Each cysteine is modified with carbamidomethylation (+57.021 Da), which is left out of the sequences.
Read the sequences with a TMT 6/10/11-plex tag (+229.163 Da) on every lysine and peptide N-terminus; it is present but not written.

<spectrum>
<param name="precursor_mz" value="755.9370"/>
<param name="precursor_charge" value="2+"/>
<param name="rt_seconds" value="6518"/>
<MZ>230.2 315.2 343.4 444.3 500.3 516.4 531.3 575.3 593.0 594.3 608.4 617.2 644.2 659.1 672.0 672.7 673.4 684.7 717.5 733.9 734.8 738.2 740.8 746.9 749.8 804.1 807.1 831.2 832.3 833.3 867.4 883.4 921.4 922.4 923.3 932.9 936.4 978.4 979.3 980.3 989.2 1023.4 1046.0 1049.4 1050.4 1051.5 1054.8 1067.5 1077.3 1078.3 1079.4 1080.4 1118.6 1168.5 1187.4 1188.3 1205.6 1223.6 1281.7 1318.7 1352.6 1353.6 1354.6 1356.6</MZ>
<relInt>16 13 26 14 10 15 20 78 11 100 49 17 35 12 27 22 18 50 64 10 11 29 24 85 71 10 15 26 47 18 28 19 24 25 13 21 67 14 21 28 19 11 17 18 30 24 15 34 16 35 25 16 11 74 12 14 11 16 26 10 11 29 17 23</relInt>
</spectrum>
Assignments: 575.3: y5 | 867.4: y7 +YE | 980.3: y8 +L | 1067.5: y9 +S | 1168.5: y10 +T | 444.3: b2 +LT | 531.3: b3 +S | 644.2: b4 +L | 936.4: b6 +YE | 1023.4: b7 +S | 1223.6: b9 +LS | 1118.6: b8-18 | 1205.6: b9-18 | 1318.7: b10-18 | 315.2: a1 | 746.9: prec-18^2
Best candidate: LTSLYESLSLR
Chance of being right: 99%
Modifications: only the fixed ones; Formula: C65[13C]4H116N15[15N]O21; Precursor mass error: -0.7 ppm; Matched intensity: 31%; Bonds covered: 7 of 10; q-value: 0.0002; Species: Mus musculus; Measured neutral mass: 1509.859 Da; Order not shown by the fragments: Y5-E6, L8-S9, L10-R11

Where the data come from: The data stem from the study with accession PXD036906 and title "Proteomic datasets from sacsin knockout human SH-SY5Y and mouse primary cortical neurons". Sample: Mus musculus. Digest: trypsin. Dissociation method: CID. Fragments were measured at unit resolution, so match them within 0.5 m/z.